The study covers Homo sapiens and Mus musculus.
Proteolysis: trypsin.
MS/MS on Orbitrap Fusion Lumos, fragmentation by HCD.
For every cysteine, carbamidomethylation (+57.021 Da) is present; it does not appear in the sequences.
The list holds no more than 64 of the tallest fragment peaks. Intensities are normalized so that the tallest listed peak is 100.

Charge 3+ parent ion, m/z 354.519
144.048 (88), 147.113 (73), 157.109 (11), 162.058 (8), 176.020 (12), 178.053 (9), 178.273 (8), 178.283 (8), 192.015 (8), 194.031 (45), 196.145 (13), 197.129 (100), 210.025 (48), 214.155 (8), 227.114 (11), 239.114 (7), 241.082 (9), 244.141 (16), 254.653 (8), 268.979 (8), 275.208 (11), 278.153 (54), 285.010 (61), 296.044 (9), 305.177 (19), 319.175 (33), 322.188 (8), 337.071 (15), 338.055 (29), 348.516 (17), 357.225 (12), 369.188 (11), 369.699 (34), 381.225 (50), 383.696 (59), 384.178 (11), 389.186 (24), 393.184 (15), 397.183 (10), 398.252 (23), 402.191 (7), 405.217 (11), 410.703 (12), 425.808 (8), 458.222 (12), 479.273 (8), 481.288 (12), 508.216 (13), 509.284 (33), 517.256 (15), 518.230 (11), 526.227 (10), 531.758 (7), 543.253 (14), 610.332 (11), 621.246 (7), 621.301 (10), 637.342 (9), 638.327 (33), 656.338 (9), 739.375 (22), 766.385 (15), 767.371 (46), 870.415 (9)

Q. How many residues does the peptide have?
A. Residues: 8.

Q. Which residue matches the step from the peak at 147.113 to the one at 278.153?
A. Peak-to-peak difference 131.040; matches methionine (M), residue mass 131.040.

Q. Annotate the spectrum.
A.
y1	147.113
y2	278.153
y6 2+	410.703
b3	398.252
b7 2+	458.222
y3-H2O	389.186
y4-H2O	518.230
y6-NH3 2+	402.191
b3-NH3	381.225
b4-NH3	509.284
b4-H2O 2+	254.653
b5-H2O	637.342
b5-NH3	638.327
b5-H2O 2+	319.175
b6-H2O	766.385
b6-NH3	767.371
b6-H2O 2+	383.696
a2	214.155
parent-H2O 3+	348.516
int RQEE	543.253

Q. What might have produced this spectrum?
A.
1. QIRQEEMK | near certain, 98%

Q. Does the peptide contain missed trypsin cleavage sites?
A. 1 left uncut: after R3.

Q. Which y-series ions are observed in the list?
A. y1, y2 and y6.

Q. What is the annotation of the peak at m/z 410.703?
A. m/z 410.703 is due to y6 2+, that is, the last 6 residues (RQEEMK), charge 2+.

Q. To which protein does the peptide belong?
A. Kinesin-like protein KIF20A (KIF20A, O95235, Homo sapiens), residues 216 to 223; the same sequence is also encoded elsewhere (other genes: 1).